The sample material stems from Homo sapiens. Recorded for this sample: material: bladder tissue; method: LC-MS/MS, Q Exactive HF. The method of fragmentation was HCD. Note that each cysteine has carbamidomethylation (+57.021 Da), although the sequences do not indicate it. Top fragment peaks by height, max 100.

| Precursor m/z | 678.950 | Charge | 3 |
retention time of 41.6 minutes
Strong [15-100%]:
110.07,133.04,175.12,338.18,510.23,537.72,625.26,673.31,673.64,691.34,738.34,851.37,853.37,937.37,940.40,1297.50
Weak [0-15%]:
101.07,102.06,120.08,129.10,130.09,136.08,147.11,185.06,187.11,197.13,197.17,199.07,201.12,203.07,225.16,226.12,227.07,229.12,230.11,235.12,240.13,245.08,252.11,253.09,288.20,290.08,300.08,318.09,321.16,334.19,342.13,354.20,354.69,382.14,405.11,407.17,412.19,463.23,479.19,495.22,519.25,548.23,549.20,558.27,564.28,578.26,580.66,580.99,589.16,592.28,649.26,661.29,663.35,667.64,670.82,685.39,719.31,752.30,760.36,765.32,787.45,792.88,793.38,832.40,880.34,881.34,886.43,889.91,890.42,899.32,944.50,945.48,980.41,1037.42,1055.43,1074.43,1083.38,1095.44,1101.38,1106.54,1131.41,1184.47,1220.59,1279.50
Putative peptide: VPHEDICEDSDIDGDYR
Match confidence: confident
Molecular formula: C83H123N23O35S
Intensity explained: 66%
Species: Homo sapiens
Precursor neutral mass: 2033.828 Da
Matched peaks: imm(E) (102.06), imm(H) (110.07), imm(C(cam)) (133.04), imm(Y) (136.08), y1 (175.12), int DS-H2O (185.06), b2 (197.13), int DI-CO (201.12), int DS (203.07), int ED-H2O (227.07), int DI (229.12), int PH (235.12), int ED (245.08), int CE (290.08), int DSD-H2O (300.08), int DSD (318.09), y2-NH3 (321.16), b3 (334.19), y2 (338.18), int HED (382.14), int CED (405.11), b4 (463.23), int PHED (479.19), int HEDI (495.22), y4 (510.23), b9 2+ (548.23), b5 (578.26), int PHEDI (592.28), y5 (625.26), b11 2+ (649.26), a6 (663.35), b6 (691.34), y6 (738.34), int PHEDIC (752.30), b7 (851.37), y7 (853.37), y8 (940.40), b8 (980.41), y9-H2O (1037.42), y9 (1055.43), b9 (1095.44), y10 (1184.47), b11-H2O (1279.50), b11 (1297.50)